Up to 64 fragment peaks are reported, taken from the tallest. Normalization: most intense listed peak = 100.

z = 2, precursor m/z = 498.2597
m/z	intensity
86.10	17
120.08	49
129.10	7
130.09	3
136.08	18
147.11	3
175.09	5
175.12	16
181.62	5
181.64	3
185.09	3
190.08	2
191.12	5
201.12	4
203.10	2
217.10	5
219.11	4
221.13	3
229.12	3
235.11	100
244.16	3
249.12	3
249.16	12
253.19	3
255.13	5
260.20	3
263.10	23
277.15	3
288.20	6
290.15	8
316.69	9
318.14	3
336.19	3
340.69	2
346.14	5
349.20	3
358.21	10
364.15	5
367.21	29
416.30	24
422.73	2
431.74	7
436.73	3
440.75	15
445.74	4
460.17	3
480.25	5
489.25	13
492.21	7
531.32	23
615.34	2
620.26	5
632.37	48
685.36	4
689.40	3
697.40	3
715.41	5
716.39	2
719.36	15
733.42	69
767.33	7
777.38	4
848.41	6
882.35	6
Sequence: DFTTDKLR - high, 99%
Formula: C43H70N12O15 | Monoisotopic mass: 994.5084 Da | Share of listed intensity explained: 71% | Bond coverage: 7 of 7 | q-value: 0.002 | Observed mass: 994.505 Da
Fragment matches: y1 175.12 | y2 288.20 | y3 416.30 | y4 531.32 | y5 632.37 | y5(2+) 316.69 | y6 733.42 | y6(2+) 367.21 | y7(2+) 440.75 | b2 263.10 | b3 364.15 | y5-NH3 615.34 | y6-H2O 715.41 | y6-NH3 716.39 | y6-H2O(2+) 358.21 | y7-H2O(2+) 431.74 | b3-H2O 346.14 | a2 235.11 | precursor-H2O(2+) 489.25 | internal-TT-H2O 185.09 | internal-TT 203.10 | internal-FT-CO 221.13 | internal-FT 249.12 | L/I immonium 86.10 | F immonium 120.08

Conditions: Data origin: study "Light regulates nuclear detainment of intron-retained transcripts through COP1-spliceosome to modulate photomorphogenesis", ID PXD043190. Sample source (organism): Arabidopsis thaliana. The digestion used trypsin. Setup: Orbitrap Fusion, HCD.